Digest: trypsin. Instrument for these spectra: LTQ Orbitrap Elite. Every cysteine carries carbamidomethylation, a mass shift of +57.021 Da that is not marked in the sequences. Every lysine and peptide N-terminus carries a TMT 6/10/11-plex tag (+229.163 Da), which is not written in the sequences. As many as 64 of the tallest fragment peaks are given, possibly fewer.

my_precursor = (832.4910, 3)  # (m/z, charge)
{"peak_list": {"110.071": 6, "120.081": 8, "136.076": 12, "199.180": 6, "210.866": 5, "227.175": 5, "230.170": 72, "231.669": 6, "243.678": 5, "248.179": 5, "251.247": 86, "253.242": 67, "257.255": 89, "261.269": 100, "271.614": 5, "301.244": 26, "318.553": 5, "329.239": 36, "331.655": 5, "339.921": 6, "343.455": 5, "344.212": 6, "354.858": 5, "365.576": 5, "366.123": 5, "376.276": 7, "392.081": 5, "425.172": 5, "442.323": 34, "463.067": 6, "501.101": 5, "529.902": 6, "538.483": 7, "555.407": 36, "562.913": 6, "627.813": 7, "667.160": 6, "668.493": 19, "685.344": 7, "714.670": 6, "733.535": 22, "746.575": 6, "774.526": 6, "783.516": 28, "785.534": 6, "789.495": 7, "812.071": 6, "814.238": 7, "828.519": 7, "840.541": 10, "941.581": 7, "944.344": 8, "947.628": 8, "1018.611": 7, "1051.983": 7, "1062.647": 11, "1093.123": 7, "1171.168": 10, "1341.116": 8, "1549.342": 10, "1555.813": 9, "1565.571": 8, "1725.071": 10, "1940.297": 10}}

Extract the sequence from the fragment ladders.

Since the precursor at m/z 832.4910 has charge 3+, its neutral mass is 2494.451 Da.

y ladder (C-terminus first), start = water + proton (19.018):
y1 376.276: +357.258 = K(+229.16)
y2 733.535: +357.259 = K(+229.16)
y4 947.628: +214.093 = a mass that would fit D + V
y5 1062.647: +115.019 = D
Whole peptide (MH+) minus the last y ion: 1432.81 = residues left unassigned

From a start of one proton (1.007), the b ions read from the N-terminal end:
b1 329.239: +328.232 = V with the terminal +229.16
b2 442.323: +113.084 = L/I
b3 555.407: +113.084 = L/I
b4 668.493: +113.086 = L/I
b5 783.516: +115.023 = D
b6 840.541: +57.025 = G
b7 941.581: +101.040 = T

b 941.581 plus y 1062.647 differs from the neutral mass plus two protons by 492.24 = residues left unassigned

Putting the steps together: VLLLDGT[492.24 Da]D[214.093 Da]KK. This is not a full sequence. Any L could be I.

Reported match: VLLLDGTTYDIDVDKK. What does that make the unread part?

492.24 Da is TYDI, whose residues add up to 492.222.
214.093 Da is VD, whose residues add up to 214.095.
Calculated mass 2494.450 Da; observed 2494.451 Da.

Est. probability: 99%
Peak annotations: 376.276 is y1, 733.535 is y2, 947.628 is y4, 1062.647 is y5, 329.239 is b1, 442.323 is b2, 555.407 is b3, 668.493 is b4, 783.516 is b5, 840.541 is b6, 941.581 is b7, 301.244 is a1, 136.076 is imm Y, 230.170 is intact tag